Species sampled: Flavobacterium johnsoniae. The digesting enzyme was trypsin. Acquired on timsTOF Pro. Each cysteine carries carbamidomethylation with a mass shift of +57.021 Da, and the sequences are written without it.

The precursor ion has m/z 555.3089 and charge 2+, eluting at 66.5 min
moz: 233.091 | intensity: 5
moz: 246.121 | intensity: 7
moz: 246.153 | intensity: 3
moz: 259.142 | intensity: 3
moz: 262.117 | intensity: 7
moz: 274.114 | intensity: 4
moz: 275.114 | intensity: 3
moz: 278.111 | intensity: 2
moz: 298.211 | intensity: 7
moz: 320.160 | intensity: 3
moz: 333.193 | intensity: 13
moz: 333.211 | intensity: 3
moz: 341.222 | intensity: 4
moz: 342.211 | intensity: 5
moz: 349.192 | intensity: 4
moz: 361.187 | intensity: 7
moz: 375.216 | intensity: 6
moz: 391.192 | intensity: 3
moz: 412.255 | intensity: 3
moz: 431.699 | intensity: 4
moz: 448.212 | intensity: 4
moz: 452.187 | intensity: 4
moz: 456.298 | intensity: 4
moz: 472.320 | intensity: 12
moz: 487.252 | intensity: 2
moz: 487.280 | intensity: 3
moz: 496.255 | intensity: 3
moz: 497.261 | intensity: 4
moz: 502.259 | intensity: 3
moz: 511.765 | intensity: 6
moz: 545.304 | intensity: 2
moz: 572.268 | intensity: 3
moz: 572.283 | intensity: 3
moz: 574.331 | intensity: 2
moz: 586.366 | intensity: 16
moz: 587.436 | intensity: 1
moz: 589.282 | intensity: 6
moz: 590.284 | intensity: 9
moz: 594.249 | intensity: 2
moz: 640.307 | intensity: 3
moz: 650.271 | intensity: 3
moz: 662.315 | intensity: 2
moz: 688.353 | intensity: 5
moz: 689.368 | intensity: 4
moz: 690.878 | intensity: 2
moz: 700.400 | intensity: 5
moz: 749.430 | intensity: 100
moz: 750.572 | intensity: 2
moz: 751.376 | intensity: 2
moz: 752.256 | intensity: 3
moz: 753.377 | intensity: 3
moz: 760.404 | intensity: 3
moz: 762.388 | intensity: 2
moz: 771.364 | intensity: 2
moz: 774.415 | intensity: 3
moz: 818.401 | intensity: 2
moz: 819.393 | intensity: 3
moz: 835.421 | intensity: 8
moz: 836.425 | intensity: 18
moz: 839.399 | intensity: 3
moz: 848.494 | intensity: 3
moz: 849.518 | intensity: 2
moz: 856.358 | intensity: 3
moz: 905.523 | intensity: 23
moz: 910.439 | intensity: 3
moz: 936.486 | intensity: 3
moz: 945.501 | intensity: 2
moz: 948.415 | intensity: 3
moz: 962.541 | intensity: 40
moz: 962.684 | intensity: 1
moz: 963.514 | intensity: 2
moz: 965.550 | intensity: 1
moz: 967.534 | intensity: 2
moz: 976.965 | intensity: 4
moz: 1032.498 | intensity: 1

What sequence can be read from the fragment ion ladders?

The precursor at m/z 555.3089 with charge 2+ has a neutral mass of 1108.603 Da.

y series (read from the C-terminus; start 19.018, water plus a proton):
y2 246.153: +227.135 = a gap consistent with A + R, or L/I + N, or Q + V
y4 472.320: +226.167 = a mass that would fit L/I + L/I
y5 586.366: +114.046 = N
y6 749.430: +163.064 = Y
y7 848.494: +99.064 = V
y8 905.523: +57.029 = G
y9 962.541: +57.018 = G
Remainder from the last y ion to MH+: 147.07 = F

Series: b; read from: N-terminus; start: a proton (1.007):
b(n) 262.117: +261.110 = a gap consistent with F + N
b(n) 361.187: +99.070 = V
b(n) 751.376: +390.189 = unidentified residues
MH+ - H2O - last b ion: 340.22 = unidentified residues

Between the cleavages of b 751.376 and y 472.320, by the precursor mass: 113.08 = L/I
Between the cleavages of b 751.376 and y 246.153, by the precursor mass: 113.09 = L/I

Reading, N- to C-terminus: FGGVYNLL(227.135 Da) (unresolved stretches are given as masses). Any L could be I.

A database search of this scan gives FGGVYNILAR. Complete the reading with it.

Gap 227.135 -> AR (227.138)
Whole peptide: calculated 1108.603 Da, measured 1108.603.

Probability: 0.99
Peak assignments: [(246.153, "y2"), (262.117, "b3"), (278.111, "int. YN"), (298.211, "int. ILA"), (320.160, "int. GVY"), (333.193, "a4"), (342.211, "y3-NH3"), (361.187, "b4"), (375.216, "y6²⁺"), (412.255, "int. NILA"), (472.320, "y4"), (586.366, "y5"), (749.430, "y6"), (751.376, "b7"), (848.494, "y7"), (905.523, "y8"), (945.501, "y9-NH3"), (962.541, "y9")]